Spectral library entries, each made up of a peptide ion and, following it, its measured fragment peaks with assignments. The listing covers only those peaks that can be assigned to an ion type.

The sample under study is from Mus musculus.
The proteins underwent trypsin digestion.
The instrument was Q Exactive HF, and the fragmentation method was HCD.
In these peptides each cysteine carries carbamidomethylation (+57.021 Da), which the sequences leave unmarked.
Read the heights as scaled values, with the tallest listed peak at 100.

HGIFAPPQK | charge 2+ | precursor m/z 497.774
120.080 34 F immonium
129.102 100 y1-H2O+
130.085 45 y1-NH3+
147.112 41 y1+
195.087 37 b2+
308.169 12 b3+
323.168 13 PPQ internal
455.242 8 b4+
469.272 56 y4+
526.275 51 b5+
Reliability: confident

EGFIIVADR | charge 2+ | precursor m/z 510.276
120.081 100 F immonium
175.118 41 y1+
187.070 18 b2+
273.120 7 y2-NH3+
334.139 13 b3+
361.182 17 y3+
460.249 43 y4+
573.334 59 y5+
686.417 20 y6+
Reliability: confident

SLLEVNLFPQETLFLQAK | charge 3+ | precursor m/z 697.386
120.080 100 F immonium
129.102 16 y1-H2O+
130.086 11 y1-NH3+
147.112 16 y1+
173.128 59 a2+
200.139 11 y2-H2O+
201.122 68 b2+
214.118 10 VN internal
215.138 8 TL internal
218.149 14 y2+
226.118 28 PQ internal
228.133 10 NL internal
229.117 38 EV internal
243.132 15 LE internal
314.206 11 b3+
327.203 10 VNL internal
329.182 12 y3-NH3+
343.158 9 EVN internal
346.208 9 y3+
375.201 8 NLF internal
443.249 16 b4+
459.290 15 y4+
587.828 14 y10++
606.358 20 y5+
719.446 10 y6+
752.412 9 b7-NH3+
769.441 10 b7+
820.488 15 y7+
949.536 15 y8+
1174.640 33 y10+
Reliability: confident

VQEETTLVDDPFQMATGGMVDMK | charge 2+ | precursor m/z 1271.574
147.112 11 y1+
211.107 12 b2-NH3+
228.133 60 b2+
258.107 23 QE internal
278.152 30 y2+
342.128 12 EET-H2O internal
357.175 28 b3+
360.138 10 EET internal
373.186 15 PFQ internal
387.148 25 QEE internal
393.179 29 y3+
486.216 18 b4+
492.245 15 y4+
670.298 17 b6-H2O+
680.305 16 y6+
737.328 44 y7+
783.383 18 b7-H2O+
801.392 16 b7+
838.372 45 y8+
909.412 44 y9+
1040.448 28 y10+
1151.476 10 y11-NH3+
1168.508 11 y11+
1412.629 100 y13+
1527.656 25 y14+
1642.681 53 y15+
1741.755 40 y16+
1854.846 15 y17+
1955.881 10 y18+
Reliability: confident